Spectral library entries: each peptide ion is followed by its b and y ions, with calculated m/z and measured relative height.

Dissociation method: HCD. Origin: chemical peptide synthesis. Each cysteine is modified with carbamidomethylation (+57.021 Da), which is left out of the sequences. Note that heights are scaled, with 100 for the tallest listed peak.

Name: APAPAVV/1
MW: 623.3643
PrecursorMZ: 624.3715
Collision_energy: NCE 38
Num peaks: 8
118.09 8 y1
169.10 33 b2
217.15 12 y2
240.13 100 b3
337.19 12 b4
385.24 36 y4
408.22 25 b5
507.29 17 b6

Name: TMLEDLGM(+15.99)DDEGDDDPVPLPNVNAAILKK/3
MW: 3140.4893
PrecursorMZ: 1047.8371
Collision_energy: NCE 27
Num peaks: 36
147.11 3 y1
233.10 30 b2
275.21 4 y2
346.18 14 b3
388.29 6 y3
475.22 6 b4
501.38 4 y4
534.33 100 y10 2+
572.41 4 y5
590.25 10 b5
590.87 3 y11 2+
639.40 89 y12 2+
643.45 3 y6
703.33 9 b6
737.46 11 y14 2+
757.49 8 y7
852.49 2 y16 2+
856.56 4 y8
907.39 4 b8
1003.03 3 y19 2+
1060.55 4 y20 2+
1067.66 54 y10
1118.06 5 y21 2+
1137.44 3 b10
1180.74 2 y11
1191.58 6 y22 2+
1220.09 28 y23 2+
1266.49 3 b11
1276.63 10 y24 2+
1277.79 60 y12
1334.14 10 y25 2+
1398.67 6 y26 2+
1473.92 11 y14
1588.94 2 y15
1668.59 12 b15
1864.71 5 b17

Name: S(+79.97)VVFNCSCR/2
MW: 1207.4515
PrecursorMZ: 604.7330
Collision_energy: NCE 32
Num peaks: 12
175.12 7 y1
267.07 9 b2
335.15 2 y2
348.63 1 y5 2+
366.14 9 b3
422.18 9 y3
471.70 3 y7 2+
582.21 15 y4
696.26 45 y5
843.32 100 y6
942.39 28 y7
1041.46 2 y8

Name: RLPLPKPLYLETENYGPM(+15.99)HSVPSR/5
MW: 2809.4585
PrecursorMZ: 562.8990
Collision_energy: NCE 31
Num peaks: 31
175.12 14 y1
262.15 3 y2
270.19 28 b2
341.69 7 y6 2+
359.20 58 y3
367.25 3 b3
415.20 5 y7 2+
458.31 14 b8 2+
463.73 24 y8 2+
480.33 100 b4
492.24 69 y9 2+
539.84 42 b9 2+
545.30 37 y5
573.77 35 y10 2+
577.38 3 b5
596.38 27 b10 2+
630.79 38 y11 2+
660.91 20 b11 2+
682.36 27 y6
695.31 10 y12 2+
705.48 23 b6
710.37 3 b18 3+
711.43 8 b12 2+
745.84 15 y13 2+
775.95 6 b13 2+
815.41 2 y21 3+
829.40 3 y7
832.97 9 b14 2+
879.46 3 b23 3+
926.45 6 y8
983.47 10 y9

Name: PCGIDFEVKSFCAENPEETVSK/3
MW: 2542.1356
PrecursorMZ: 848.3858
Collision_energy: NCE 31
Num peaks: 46
147.11 29 y1
234.14 67 y2
258.09 89 b2
315.11 59 b3
333.21 20 y3
395.20 7 y7 2+
428.20 48 b4
434.26 29 y4
543.22 61 b5
563.30 22 y5
567.27 14 b10 2+
632.28 10 y11 2+
640.80 4 b11 2+
690.29 18 b6
692.35 7 y6
720.82 5 b12 2+
756.34 5 b13 2+
789.40 100 y7
813.38 30 y14 2+
819.33 42 b7
820.86 12 b14 2+
862.91 26 y15 2+
877.88 31 b15 2+
903.44 40 y8
918.40 41 b8
926.41 4 b16 2+
927.43 7 y16 2+
990.93 11 b17 2+
1000.97 31 y17 2+
1032.48 25 y9
1046.50 12 b9
1055.45 4 b18 2+
1058.48 45 y18 2+
1103.52 32 y10
1115.02 6 y19 2+
1133.53 5 b10
1143.53 54 y20 2+
1223.55 38 y21 2+
1263.55 28 y11
1410.62 23 y12
1497.65 52 y13
1625.75 12 y14
1640.71 5 b14
1724.82 5 y15
1754.75 5 b15
1853.86 3 y16

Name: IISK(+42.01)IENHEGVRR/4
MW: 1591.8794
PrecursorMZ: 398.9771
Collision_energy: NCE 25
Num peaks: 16
175.12 3 y1
227.18 7 b2
244.16 2 y4 2+
308.68 1 y5 2+
370.53 2 y9 3+
377.21 3 y6 2+
427.23 11 y10 3+
434.23 11 y7 2+
456.24 73 y11 3+
487.31 2 y4
493.94 20 y12 3+
498.75 36 y8 2+
555.29 100 y9 2+
631.84 1 b11 2+
640.35 16 y10 2+
683.86 31 y11 2+

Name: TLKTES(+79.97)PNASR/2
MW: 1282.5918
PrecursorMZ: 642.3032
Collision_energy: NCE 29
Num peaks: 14
175.12 7 y1
215.14 15 b2
262.15 8 y2
333.19 4 y3
343.23 11 b3
444.28 15 b4
535.24 100 y9 2+
544.28 73 y5
573.32 9 b5
591.78 16 y10 2+
711.28 13 y6
840.32 14 y7
941.37 66 y8
1069.47 23 y9

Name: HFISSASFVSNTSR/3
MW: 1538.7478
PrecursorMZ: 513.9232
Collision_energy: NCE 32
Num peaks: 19
175.12 10 y1
262.15 3 y2
285.13 14 b2
332.17 2 y6 2+
363.20 8 y3
365.68 2 b7 2+
398.22 7 b3
477.24 24 y4
485.25 3 b4
532.26 1 b10 2+
564.27 100 y5
572.28 8 b5
643.32 15 b6
663.34 38 y6
730.35 23 b7
810.41 8 y7
877.42 16 b8
897.44 4 y8
968.48 3 y9